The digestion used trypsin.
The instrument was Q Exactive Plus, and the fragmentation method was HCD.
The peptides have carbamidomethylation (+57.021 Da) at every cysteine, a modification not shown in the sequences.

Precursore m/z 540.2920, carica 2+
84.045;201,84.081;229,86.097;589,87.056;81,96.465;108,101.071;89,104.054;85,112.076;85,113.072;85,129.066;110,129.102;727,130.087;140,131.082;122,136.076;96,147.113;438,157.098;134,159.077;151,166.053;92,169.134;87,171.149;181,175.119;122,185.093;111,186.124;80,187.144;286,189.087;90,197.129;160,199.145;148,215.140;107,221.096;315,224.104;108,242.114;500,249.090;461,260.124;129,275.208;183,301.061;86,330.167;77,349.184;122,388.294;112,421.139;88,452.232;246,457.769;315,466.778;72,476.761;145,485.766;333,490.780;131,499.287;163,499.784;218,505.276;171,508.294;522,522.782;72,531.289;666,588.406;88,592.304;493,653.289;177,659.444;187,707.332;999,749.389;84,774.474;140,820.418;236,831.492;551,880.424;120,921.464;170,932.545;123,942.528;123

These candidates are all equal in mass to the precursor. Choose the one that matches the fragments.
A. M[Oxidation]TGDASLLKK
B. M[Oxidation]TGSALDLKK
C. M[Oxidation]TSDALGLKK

Answer: A

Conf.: 0.99
Ions assigned:
84.081: imm K-NH3
86.097: imm L/I
104.054: imm M
129.102: y(1)-H2O
130.087: y(1)-NH3
147.113: y(1)
185.093: b(2)-CH4SO
221.096: a(2)
242.114: b(3)-CH4SO
249.090: b(2)
275.208: y(2)
388.294: y(3)
421.139: b(4)
457.769: y(9)-H2O²⁺
466.778: y(9)²⁺
508.294: precursor-CH4SO²⁺
531.289: precursor-H2O²⁺
588.406: y(5)
659.444: y(6)
774.474: y(7)
831.492: y(8)
932.545: y(9)